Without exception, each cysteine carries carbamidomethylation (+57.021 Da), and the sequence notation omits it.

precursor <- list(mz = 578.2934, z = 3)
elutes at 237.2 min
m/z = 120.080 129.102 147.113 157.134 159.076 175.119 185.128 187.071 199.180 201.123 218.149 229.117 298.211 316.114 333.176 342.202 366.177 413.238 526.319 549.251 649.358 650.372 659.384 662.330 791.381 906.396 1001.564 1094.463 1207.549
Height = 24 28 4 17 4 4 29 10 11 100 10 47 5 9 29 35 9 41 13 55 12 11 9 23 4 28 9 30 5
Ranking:
- DIIAILGMDELSEADK, probability 99%
Molecular formula: C74H125N17O28S
Calculated mass: 1731.8601 Da
Bonds covered: 11 of 15
From protein: ATP synthase subunit beta (atpD, Q88BX4)
Protein positions: 371-386
Measured neutral mass: 1731.858 Da
Annotation:
129.10 → y1-18
147.11 → y1
157.13 → internal-IA-28
159.08 → internal-AD-28
185.13 → internal-IA
187.07 → internal-AD
201.12 → a2
229.12 → b2
298.21 → internal-IIA
316.11 → internal-EAD
333.18 → y3
342.20 → b3
413.24 → b4
526.32 → b5
549.25 → y5
662.33 → y6
791.38 → y7
906.40 → y8
1094.46 → y10
1207.55 → y11

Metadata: Source organism: Pseudomonas putida KT2440. Recorded for this sample: strain: PaW85 (KT2440 isogenic); material: whole cells; genotype: wild type; medium: M9 glucose + casamino acids; time: mid-log phase. The protein sample was treated with trypsin for digestion. Acquisition instrument: LTQ Orbitrap XL.